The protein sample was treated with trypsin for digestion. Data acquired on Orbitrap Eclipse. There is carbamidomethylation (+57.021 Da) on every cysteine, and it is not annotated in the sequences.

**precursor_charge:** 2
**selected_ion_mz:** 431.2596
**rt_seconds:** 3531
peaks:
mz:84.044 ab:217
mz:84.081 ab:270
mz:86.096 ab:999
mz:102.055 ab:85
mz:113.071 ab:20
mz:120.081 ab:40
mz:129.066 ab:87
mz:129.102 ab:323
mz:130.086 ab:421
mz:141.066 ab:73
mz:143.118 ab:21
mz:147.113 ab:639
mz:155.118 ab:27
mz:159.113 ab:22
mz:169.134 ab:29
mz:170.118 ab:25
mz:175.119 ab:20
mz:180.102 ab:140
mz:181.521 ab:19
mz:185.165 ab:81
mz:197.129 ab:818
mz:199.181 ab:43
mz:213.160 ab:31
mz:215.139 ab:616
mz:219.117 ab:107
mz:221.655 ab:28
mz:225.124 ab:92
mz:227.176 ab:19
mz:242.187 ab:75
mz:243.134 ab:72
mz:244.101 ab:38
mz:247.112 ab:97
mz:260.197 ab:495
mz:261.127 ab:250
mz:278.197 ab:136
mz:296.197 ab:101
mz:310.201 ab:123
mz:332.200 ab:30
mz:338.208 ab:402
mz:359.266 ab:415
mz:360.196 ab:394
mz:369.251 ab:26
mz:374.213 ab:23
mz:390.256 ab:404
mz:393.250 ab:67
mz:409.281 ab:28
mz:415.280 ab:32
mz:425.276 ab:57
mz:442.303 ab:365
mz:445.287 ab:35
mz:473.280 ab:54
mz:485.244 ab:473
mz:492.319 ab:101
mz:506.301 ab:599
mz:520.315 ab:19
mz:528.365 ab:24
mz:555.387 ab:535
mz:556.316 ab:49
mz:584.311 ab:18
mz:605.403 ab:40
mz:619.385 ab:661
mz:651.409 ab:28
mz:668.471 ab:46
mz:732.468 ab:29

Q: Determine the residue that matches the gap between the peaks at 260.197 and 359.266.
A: The spacing comes out at 99.069. That corresponds to valine (V), residue mass 99.068.

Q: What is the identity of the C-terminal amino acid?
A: The residue is lysine (K).

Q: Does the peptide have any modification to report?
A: Yep: oxidation on M4.

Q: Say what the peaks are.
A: 147.113: y(1)+ +K, 260.197: y(2)+ +L, 359.266: y(3)+ +V, 506.301: y(4)+ +M(+15.99), 619.385: y(5)+ +L, 732.468: y(6)+ +L, 243.134: b(2)+ +EL, 129.102: y(1)-H2O+, 130.086: y(1)-NH3+, 242.187: y(2)-H2O+, 442.303: y(4)-CH4SO+, 555.387: y(5)-CH4SO+, 668.471: y(6)-CH4SO+, 225.124: b(2)-H2O+, 338.208: b(3)-H2O+, 485.244: b(4)-H2O+, 584.311: b(5)-H2O+, 651.409: b(6)-CH4SO+, 102.055: a(1)+, 215.139: a(2)+, 185.165: int. VL-CO, 199.181: int. LL-CO, 213.160: int. VL, 219.117: int. M(+15.99)V-CO, 227.176: int. LL, 247.112: int. M(+15.99)V, 261.127: int. LM(+15.99), 360.196: int. LM(+15.99)V, 374.213: int. LLM(+15.99), 473.280: int. LLM(+15.99)V, 84.044: Imm-E-H2O, 84.081: Imm-K-NH3, 86.096: Imm-L/I

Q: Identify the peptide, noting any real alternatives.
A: ELLM(+15.99)VLK (confidence 0.99)

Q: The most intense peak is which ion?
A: The ion at m/z 86.096 is Imm-L/I, corresponding to the immonium ion of leucine or isoleucine.

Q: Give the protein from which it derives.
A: Large ribosomal subunit protein uL10c (KIW84_040229, A0A9D4X4R9, Pisum sativum), residues 214 to 220.

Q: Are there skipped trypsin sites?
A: The peptide contains none.

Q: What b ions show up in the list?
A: b2.